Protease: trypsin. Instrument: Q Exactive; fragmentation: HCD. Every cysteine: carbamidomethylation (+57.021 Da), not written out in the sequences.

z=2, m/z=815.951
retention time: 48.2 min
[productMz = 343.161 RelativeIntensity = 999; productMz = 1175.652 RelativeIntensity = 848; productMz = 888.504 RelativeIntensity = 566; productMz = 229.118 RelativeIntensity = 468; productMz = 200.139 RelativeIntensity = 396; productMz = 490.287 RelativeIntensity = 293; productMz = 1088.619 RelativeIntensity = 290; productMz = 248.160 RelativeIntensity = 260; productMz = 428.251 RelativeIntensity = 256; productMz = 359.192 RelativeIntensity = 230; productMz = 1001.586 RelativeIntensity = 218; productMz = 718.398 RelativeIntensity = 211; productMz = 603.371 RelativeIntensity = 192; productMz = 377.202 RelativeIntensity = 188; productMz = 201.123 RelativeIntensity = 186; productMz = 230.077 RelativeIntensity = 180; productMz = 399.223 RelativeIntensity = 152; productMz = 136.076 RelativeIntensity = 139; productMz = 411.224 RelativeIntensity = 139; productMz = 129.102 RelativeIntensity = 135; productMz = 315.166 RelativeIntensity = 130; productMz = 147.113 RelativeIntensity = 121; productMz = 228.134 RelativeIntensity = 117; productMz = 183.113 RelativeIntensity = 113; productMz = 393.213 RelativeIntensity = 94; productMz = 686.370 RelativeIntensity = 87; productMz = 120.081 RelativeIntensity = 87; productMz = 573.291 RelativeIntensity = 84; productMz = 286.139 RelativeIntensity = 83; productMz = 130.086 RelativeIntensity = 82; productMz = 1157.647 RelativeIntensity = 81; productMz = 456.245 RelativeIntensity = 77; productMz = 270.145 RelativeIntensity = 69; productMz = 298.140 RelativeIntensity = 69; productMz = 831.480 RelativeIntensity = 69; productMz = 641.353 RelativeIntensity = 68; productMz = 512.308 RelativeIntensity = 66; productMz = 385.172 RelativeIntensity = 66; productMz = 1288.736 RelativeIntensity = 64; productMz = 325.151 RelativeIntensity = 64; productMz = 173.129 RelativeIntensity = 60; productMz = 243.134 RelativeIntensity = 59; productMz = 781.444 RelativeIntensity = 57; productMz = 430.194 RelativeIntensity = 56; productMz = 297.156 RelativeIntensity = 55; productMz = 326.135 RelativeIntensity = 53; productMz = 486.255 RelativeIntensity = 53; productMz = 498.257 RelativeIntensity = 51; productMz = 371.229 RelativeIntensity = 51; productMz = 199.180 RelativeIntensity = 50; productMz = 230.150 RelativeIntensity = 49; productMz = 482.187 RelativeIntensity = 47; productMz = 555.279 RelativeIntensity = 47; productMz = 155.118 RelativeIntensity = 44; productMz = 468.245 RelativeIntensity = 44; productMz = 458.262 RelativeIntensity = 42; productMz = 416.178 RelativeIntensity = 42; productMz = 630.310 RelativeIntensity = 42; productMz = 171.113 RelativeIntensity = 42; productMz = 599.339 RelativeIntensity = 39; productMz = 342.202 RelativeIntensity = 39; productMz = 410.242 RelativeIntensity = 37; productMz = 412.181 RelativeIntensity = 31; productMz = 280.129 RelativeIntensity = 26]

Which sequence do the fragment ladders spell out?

The 2+ precursor ion, m/z 815.951, has neutral mass 1629.887 Da.

The y ions, taken from the C-terminus, build up from water plus a proton (19.018):
y1 147.113: +128.095 = K
y2 248.160: +101.047 = T
y3 377.202: +129.042 = E
y4 490.287: +113.085 = L/I
y5 603.371: +113.084 = L/I
y6 718.398: +115.027 = D
y7 831.480: +113.082 = L/I
y8 888.504: +57.024 = G
y9 1001.586: +113.082 = L/I
y10 1088.619: +87.033 = S
y11 1175.652: +87.033 = S
y12 1288.736: +113.084 = L/I
From the last y ion to the intact peptide (MH+): 342.16 = a gap (residues unknown)

With a proton (1.007) as the starting point, the b ladder from the N-terminus reads:
b2 229.118: +228.111 = possibly D + L/I, or E + V, or M + P
b3 343.161: +114.043 = N
b4 456.245: +113.084 = L/I
b6 630.310: +174.065 = tentatively S + S

The steps fix [228.111]NLSSLGLDLLETK, where a mass stands for residues that they leave open. Mass does not tell L from I, so L stands for either.

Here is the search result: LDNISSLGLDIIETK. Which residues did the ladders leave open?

228.111 Da is LD, whose residues add up to 228.111.
The whole peptide comes to 1629.883 Da, against 1629.887 measured.

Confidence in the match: near certain
Peak assignments:
  147.113 y1
  248.160 y2
  377.202 y3
  490.287 y4
  603.371 y5
  718.398 y6
  831.480 y7
  888.504 y8
  1001.586 y9
  1088.619 y10
  1175.652 y11
  1288.736 y12
  229.118 b2
  343.161 b3
  456.245 b4
  630.310 b6
  129.102 y1-H2O
  130.086 y1-NH3
  230.150 y2-H2O
  359.192 y3-H2O
  1157.647 y11-H2O
  325.151 b3-H2O
  326.135 b3-NH3
  201.123 a2
  315.166 a3
  428.251 a4
  171.113 int LG
  200.139 int NI-CO
  228.134 int NI
  230.077 int DN
  243.134 int IE
  286.139 int GLD
  342.202 int LDI
  371.229 int SLGL
  399.223 int LGLD
  430.194 int DNIS